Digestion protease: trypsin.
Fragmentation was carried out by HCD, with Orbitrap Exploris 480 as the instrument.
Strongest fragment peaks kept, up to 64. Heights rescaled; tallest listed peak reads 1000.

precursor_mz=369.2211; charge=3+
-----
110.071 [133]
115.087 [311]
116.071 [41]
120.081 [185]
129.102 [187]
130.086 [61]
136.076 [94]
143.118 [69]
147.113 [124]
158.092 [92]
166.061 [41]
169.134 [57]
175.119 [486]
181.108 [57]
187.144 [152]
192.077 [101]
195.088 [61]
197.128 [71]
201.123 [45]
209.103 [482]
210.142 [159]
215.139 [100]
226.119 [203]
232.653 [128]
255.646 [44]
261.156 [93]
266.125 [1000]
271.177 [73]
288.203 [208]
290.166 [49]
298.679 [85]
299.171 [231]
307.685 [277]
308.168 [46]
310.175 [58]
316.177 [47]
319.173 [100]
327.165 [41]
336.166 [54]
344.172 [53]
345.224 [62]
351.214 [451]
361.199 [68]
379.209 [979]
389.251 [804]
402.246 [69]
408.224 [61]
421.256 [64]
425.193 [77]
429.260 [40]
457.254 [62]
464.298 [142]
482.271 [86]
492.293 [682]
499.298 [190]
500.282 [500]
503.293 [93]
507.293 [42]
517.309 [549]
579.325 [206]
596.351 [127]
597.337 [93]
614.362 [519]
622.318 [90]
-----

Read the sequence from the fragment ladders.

Charge 3+ and m/z 369.2211 put the neutral mass of the precursor at 1104.641 Da.

y ladder, read from the C-terminal end, beginning with water plus a proton (19.018):
y1 175.119: +156.101 = R
y2 288.203: +113.084 = L/I
y3 389.251: +101.048 = T
y4 517.309: +128.058 = Q
y5 614.362: +97.053 = P
From the last y ion to the whole peptide (MH+): 491.29 = a gap, left open

From the N-terminus, the b series, with one proton (1.007) as its origin:
b2 209.103: +208.096 = possibly A + H
b3 266.125: +57.022 = G
b4 379.209: +113.084 = L/I
b5 492.293: +113.084 = L/I

Reading, N- to C-terminus: <gap 208.096>GLLPQTLR (unresolved stretches are given as masses). Read L as L or I.

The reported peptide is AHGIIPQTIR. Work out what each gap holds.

- AH: calculated 208.096, observed 208.096
Its calculated mass is 1104.640 Da, and the precursor gives 1104.641.

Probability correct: 99%
What each peak is: {"immonium H": 110.071, "y1-NH3": 158.092, "y1": 175.119, "a2": 181.108, "TI-CO internal": 187.144, "HG internal": 195.088, "TI-H2O internal": 197.128, "b2": 209.103, "TI internal": 215.139, "PQ internal": 226.119, "b3": 266.125, "y2-NH3": 271.177, "y2": 288.203, "y5-H2O 2+": 298.679, "y5-NH3 2+": 299.171, "y5 2+": 307.685, "PQT internal": 327.165, "a4": 351.214, "b4-H2O": 361.199, "b4": 379.209, "y3": 389.251, "HGII internal": 421.256, "a5": 464.298, "b5": 492.293, "y4-H2O": 499.298, "y4-NH3": 500.282, "y4": 517.309, "y5-H2O": 596.351, "y5-NH3": 597.337, "y5": 614.362}